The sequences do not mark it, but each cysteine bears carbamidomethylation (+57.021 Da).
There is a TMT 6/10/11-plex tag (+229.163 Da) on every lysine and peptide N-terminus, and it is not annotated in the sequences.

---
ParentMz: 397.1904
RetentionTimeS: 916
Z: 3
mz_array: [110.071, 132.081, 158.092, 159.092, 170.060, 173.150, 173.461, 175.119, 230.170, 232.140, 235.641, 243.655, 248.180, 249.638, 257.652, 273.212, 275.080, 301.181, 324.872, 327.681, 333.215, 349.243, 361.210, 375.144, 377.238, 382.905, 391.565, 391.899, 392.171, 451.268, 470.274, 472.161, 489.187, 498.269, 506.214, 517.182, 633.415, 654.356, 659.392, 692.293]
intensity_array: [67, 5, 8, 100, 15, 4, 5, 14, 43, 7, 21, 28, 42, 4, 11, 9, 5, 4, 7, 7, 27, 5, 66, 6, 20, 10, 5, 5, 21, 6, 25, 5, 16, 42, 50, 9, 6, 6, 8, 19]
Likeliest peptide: MHWNCGR (0.99)
PTMs: only the fixed ones
Elemental formula: C47[13C]4H77N16[15N]O12S2
Matched intensity: 68%
Bond coverage: 6 of 6
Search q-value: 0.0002
Source protein: Fascin-3 (FSCN3, Q9NQT6)
Order taken from the database: none
Marked peaks: imm(H) 110.07 | y1-NH3+ 158.09 | imm(W) 159.09 | y1+ 175.12 | tag ion 230.17 | y2+ 232.14 | b2++ 249.64 | NC internal 275.08 | a1+ 333.22 | b1+ 361.21 | y3-NH3+ 375.14 | y3+ 392.17 | a2+ 470.27 | y4-NH3+ 489.19 | b2+ 498.27 | y4+ 506.21 | y5+ 692.29

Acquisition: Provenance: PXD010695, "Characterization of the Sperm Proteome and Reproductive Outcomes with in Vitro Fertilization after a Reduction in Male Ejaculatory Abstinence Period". Sample organism: Homo sapiens. Protein digestion was performed with trypsin. Instrument used: Orbitrap Fusion. Fragmentation used: HCD.